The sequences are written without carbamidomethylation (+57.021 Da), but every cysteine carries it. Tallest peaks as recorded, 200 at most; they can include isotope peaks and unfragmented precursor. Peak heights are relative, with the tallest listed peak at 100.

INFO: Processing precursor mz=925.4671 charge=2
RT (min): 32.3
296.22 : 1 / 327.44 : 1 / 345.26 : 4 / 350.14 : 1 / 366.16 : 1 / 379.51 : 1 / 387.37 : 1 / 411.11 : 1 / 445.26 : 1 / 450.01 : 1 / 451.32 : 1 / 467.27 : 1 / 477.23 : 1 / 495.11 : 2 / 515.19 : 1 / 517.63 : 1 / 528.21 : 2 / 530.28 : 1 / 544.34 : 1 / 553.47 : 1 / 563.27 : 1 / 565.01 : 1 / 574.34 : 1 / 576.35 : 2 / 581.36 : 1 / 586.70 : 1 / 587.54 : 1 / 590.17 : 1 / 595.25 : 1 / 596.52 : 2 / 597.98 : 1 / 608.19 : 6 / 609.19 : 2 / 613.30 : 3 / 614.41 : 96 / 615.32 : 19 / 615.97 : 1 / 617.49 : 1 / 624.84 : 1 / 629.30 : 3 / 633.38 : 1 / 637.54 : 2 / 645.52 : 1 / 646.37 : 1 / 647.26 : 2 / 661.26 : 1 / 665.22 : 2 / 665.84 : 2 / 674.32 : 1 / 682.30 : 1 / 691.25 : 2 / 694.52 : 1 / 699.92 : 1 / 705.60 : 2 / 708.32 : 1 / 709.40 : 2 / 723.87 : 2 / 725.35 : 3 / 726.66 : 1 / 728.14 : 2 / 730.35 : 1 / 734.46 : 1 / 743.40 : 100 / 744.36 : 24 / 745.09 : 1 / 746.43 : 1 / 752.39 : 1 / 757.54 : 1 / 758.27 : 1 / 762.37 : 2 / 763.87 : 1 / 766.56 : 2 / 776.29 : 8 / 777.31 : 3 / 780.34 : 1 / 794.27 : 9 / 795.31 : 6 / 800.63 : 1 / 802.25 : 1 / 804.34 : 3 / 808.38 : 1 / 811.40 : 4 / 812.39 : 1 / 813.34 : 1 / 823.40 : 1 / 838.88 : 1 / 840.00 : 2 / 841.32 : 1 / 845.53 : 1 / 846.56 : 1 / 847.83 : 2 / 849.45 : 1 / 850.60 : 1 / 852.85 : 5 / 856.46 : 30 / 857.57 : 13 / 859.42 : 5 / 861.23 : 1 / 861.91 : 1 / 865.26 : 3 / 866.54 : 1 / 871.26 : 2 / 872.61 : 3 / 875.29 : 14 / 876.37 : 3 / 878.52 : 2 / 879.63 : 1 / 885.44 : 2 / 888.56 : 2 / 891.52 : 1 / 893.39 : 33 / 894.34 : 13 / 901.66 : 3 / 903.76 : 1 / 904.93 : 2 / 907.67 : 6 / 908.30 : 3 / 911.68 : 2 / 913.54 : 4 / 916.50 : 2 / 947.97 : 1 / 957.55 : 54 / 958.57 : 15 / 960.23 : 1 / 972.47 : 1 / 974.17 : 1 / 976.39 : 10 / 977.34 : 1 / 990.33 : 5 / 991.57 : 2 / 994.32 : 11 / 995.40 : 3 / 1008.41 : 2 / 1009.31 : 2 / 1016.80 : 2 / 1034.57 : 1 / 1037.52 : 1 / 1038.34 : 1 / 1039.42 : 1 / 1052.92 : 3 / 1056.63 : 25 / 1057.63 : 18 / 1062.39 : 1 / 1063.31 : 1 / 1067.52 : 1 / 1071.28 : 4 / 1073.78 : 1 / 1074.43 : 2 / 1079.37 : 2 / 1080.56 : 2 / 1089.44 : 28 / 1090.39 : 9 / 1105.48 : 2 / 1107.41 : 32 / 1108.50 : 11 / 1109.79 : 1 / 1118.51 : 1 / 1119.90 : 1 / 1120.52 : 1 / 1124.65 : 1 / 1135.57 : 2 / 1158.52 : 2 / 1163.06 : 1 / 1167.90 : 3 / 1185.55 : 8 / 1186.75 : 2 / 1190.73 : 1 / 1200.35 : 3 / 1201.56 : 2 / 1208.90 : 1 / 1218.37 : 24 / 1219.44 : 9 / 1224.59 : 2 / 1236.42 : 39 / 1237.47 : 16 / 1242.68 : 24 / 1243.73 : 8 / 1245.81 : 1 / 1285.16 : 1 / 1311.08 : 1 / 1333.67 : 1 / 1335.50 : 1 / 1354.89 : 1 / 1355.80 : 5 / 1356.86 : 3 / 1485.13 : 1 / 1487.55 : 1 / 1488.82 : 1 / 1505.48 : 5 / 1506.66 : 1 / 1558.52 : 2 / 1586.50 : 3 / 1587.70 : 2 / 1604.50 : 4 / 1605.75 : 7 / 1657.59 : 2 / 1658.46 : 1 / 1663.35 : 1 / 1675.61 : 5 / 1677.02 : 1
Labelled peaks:
y(3) 345.26
b(4) 495.11
b(5) 608.19
b(5) isotope 609.19
y(6) 614.41
y(6) isotope 615.32
y(7)-H2O 725.35
y(7) 743.40
y(7) isotope 744.36
b(7)-H2O 776.29
b(7) 794.27
y(8) 856.46
y(8) isotope 857.57
b(8)-H2O 875.29
b(8) 893.39
b(8) isotope 894.34
y(9) 957.55
y(9) isotope 958.57
b(9)-H2O 976.39
b(9)-H2O isotope 977.34
b(9) 994.32
b(9) isotope 995.40
y(10) 1056.63
y(10) isotope 1057.63
b(10)-H2O 1089.44
b(10)-H2O isotope 1090.39
b(10) 1107.41
b(10) isotope 1108.50
y(11) 1185.55
b(11) 1236.42
b(11) isotope 1237.47
y(12) 1242.68
y(12) isotope 1243.73
y(13) 1355.80
y(13) isotope 1356.86
Peptide call: YSDELGEVTLEPTAVAR (secure)
Modified residues: none; Monoisotopic mass: 1848.9105 Da; Precursor mass error: +4.9 ppm; Matched intensity: 70%; Backbone bonds with an ion: 9 of 16; Protein's organism: Trypanosoma brucei; Neutral mass: 1848.920 Da; Order not shown by the fragments: Y1-E4, P12-A14, V15-R17

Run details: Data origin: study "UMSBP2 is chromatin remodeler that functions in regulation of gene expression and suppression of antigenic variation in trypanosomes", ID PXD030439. Biological source: Trypanosoma brucei. Sample details: material: cell lysate; treatment: affinity pull-down with TbUMSBP2 bait; extract: high-salt eluate, SDS-PAGE gel band, tryptic digest. Cleavage enzyme: trypsin. Precursors were fragmented using CID; instrument: LTQ Orbitrap. The fragment scans are low resolution (about ±0.5 m/z).